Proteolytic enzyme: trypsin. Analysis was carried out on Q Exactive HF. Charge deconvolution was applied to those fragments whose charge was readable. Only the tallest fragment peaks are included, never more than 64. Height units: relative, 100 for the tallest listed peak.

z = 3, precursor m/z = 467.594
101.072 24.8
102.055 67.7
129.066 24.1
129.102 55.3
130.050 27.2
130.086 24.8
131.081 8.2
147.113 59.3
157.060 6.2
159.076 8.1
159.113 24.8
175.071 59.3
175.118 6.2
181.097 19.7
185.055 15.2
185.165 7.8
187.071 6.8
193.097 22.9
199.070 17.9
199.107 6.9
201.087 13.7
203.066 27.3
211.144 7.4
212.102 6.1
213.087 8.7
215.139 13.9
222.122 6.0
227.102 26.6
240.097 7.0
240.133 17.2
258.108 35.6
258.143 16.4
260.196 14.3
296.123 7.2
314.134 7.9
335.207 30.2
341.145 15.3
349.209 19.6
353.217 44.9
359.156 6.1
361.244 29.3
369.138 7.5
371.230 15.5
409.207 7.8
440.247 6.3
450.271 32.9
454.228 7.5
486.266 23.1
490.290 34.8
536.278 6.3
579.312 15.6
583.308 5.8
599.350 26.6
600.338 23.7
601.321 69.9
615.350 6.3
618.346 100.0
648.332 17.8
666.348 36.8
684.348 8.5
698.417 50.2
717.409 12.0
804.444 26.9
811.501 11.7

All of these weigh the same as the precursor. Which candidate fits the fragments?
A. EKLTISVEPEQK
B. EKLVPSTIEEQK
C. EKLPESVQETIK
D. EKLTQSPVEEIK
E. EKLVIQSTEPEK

Candidate C: EKLPESVQETIK.

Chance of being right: 99%
Peaks accounted for: imm(Q) at 101.072, a1 at 102.055, y1-H2O at 129.102, y1-NH3 at 130.086, y1 at 147.113, internal-PE-CO at 199.107, internal-LP at 211.144, internal-TI at 215.139, internal-PE at 227.102, internal-QE-H2O at 240.097, b2-H2O at 240.133, internal-QE at 258.108, b2 at 258.143, y2 at 260.196, internal-PES-H2O at 296.123, internal-PES at 314.134, internal-QET-H2O at 341.145, b3-H2O at 353.217, internal-QET at 359.156, y3 at 361.244, b3 at 371.230, b4-H2O at 450.271, y4 at 490.290, b5-H2O at 579.312, y5-H2O at 600.338, y5-NH3 at 601.321, y5 at 618.346, b6-H2O at 666.348, b6 at 684.348, y6 at 717.409, y7 at 804.444